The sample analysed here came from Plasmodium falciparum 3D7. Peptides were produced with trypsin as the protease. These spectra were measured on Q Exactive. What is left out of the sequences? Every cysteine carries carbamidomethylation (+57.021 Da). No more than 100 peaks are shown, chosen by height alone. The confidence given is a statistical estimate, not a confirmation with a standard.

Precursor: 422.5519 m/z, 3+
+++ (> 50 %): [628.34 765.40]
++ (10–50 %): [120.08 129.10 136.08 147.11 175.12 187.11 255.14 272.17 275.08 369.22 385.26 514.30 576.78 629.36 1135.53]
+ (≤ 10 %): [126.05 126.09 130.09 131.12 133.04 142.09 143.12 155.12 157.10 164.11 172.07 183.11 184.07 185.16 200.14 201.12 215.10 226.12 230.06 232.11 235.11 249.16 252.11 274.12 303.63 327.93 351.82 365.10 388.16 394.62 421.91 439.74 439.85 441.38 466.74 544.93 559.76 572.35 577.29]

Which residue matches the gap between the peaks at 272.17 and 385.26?
The match is leucine or isoleucine (L/I): gap 113.09, residue mass 113.08.

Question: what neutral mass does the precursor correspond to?
The m/z less the proton mass (1.00728), all multiplied by 3, is 1264.634 Da.

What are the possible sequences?
ICNIHNELPR
Probability correct: 0.99
Runners-up: -

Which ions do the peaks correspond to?
- Imm-C(cam), 133.04
- y1, 175.12
- HN internal, 252.11
- y2-NH3, 255.14
- y2, 272.17
- b2, 274.12
- CN internal, 275.08
- y3, 385.26
- b3, 388.16
- y7++, 439.74
- y4, 514.30
- y9++, 576.78
- y9++ iso1, 577.29
- y5, 628.34
- y6, 765.40
- y9-NH3, 1135.53

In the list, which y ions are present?
y1, y2, y3, y4, y5, y6, y7 and y9.